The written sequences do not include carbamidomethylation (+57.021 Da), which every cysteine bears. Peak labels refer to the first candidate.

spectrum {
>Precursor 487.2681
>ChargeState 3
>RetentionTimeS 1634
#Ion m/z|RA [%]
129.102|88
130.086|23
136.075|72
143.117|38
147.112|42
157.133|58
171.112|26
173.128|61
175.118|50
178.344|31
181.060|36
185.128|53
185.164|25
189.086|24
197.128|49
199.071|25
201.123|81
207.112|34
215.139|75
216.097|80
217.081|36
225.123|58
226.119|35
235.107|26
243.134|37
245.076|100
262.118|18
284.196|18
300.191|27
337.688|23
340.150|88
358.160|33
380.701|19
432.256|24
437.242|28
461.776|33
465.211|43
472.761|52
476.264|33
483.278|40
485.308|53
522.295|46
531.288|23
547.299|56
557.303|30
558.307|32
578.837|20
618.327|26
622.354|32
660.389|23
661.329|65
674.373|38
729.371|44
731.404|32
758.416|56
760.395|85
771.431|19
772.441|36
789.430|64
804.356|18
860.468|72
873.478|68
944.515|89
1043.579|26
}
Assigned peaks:
175.118,y1
432.256,y3
661.329,y5
760.395,y6
380.701,y6^2
873.478,y7
437.242,y7^2
944.515,y8
472.761,y8^2
1043.579,y9
522.295,y9^2
578.837,y10^2
622.354,y11^2
216.097,b2
199.071,b2-NH3
284.196,internal LVA
300.191,internal SLV
Likeliest peptide: SQSLVALVNDKER selected as M+1
Match confidence: probable, 90%
Next best: none
Formula: C61H107N19O22
Intensity explained: 27%
Precursor neutral mass: 1458.782 Da (M+1 peak)

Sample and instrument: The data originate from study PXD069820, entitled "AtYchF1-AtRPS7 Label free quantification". Source species: Arabidopsis thaliana. Conditions of this sample: material: whole seedlings; time: 11 days old. Protease for the digest: trypsin. The instrument in this experiment was Orbitrap Fusion Lumos; ions were fragmented by HCD.